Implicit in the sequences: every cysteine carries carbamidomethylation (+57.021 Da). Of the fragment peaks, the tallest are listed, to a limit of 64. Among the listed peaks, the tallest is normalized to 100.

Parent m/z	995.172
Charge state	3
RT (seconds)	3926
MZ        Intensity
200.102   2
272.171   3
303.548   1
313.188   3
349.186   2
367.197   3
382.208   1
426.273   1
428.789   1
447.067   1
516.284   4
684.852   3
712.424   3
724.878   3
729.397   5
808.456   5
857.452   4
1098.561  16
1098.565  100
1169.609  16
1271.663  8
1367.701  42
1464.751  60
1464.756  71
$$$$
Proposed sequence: AQILANTILSGCYNPPTAPGSQNVGNAVR
Conf.: 0.90
Monoisotopic mass: 2982.4982 Da; Explained intensity: 71%; Bond coverage: 10 of 28; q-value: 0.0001; Residues the ladder does not order: A1-Q2, A5-N14, P16-T17, P19-S21, N23-V24, G25-R29
Fragment assignments:
200.102	b(2)+
313.188	b(3)+
367.197	int PPTA
426.273	b(4)+
516.284	y(5)+
729.397	y(7)+
808.456	b(8)-NH3+
857.452	y(8)+
1098.565	y(11)+
1169.609	y(12)+
1367.701	y(14)+
1464.756	y(15)+

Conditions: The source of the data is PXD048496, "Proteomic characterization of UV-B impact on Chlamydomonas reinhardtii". The biological source of the sample is Chlamydomonas reinhardtii. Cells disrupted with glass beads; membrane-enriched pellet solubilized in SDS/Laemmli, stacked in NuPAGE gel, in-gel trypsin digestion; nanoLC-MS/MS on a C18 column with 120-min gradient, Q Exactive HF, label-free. Recorded for this sample: material: cells, membrane-enriched pellet; treatment: control (UV-B blocked); time: 16 h; medium: High Salt Medium. Cleaved with trypsin. The data come from Q Exactive HF.